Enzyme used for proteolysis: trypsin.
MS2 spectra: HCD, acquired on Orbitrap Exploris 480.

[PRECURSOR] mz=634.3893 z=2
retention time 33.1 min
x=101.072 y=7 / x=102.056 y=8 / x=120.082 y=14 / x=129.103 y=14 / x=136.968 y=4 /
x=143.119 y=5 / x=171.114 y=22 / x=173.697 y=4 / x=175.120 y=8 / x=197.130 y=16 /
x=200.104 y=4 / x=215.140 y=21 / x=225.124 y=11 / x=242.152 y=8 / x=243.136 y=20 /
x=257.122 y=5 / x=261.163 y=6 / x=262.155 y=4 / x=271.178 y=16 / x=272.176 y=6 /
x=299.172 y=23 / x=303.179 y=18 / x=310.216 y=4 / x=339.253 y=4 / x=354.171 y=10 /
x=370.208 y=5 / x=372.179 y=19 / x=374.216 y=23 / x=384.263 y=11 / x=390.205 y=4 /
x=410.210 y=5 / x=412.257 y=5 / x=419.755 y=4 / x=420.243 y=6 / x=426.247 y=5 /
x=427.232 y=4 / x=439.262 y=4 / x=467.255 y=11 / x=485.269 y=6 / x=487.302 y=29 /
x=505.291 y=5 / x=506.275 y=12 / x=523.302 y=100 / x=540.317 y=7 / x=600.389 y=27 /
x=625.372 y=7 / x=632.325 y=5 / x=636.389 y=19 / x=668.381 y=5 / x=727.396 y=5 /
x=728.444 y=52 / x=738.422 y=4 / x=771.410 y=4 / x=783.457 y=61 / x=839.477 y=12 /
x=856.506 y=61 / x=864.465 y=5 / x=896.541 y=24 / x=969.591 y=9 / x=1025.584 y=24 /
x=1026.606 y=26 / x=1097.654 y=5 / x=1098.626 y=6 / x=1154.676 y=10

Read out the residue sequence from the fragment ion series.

The 2+ precursor ion, m/z 634.3893, has neutral mass 1266.764 Da.

The y series is read from the C-terminus and starts from water plus a proton (19.018):
y1 175.120: +156.102 = R
y 303.179: +128.059 = a gap that fits Q, or A + G (order open)
y 374.216: +71.037 = A
y 487.302: +113.086 = L/I
y 600.389: +113.087 = L/I
y 728.444: +128.055 = Q
y 856.506: +128.062 = Q
y 969.591: +113.085 = L/I
y 1026.606: +57.015 = G
y 1097.654: +71.048 = A
y 1154.676: +57.022 = G
The gap from the last y ion to the whole peptide (MH+) is 113.10, which corresponds to L/I

b ions in order from the N-terminus, measured from a proton (1.007):
b2 171.114: +170.107 = a gap that fits A + V, or G + L/I (order open)
b3 242.152: +71.038 = A
b4 299.172: +57.020 = G
b5 412.257: +113.085 = L/I
b6 540.317: +128.060 = Q
b7 668.381: +128.064 = Q

These singly charged ions give only part of the sequence: LGAGLQQLLA(128.059 Da)R. Mass does not tell L from I, so L stands for either.

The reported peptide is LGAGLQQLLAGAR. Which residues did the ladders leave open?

128.059 = GA (calculated 128.059)
Its calculated mass is 1266.741 Da, and the precursor gives 1266.764.

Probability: 90%
Matched peaks:
| m/z | ion |
|---|---|
| 856.51 | y8+ |
| 728.44 | y7+ |
| 487.30 | y5+ |
| 600.39 | y6+ |
| 1026.61 | y10+ |
| 374.22 | y4+ |
| 299.17 | b4+ |
| 171.11 | b2+ |
| 303.18 | y3+ |
| 271.18 | a4+ |
| 839.48 | y8-NH3+ |
| 384.26 | a5+ |
| 1154.68 | y12+ |
| 969.59 | y9+ |
| 242.15 | b3+ |
| 175.12 | y1+ |
| 101.07 | imm Q |
| 540.32 | b6+ |
| 625.37 | parent-H2O++ |
| 420.24 | y8-NH3++ |
| 668.38 | b7+ |
| 412.26 | b5+ |
| 505.29 | y10-NH3++ |
| 370.21 | internal-LQQ |
| 143.12 | a2+ |
| 1097.65 | y11+ |
| 427.23 | internal-GLQQ |
| 200.10 | internal-AGA |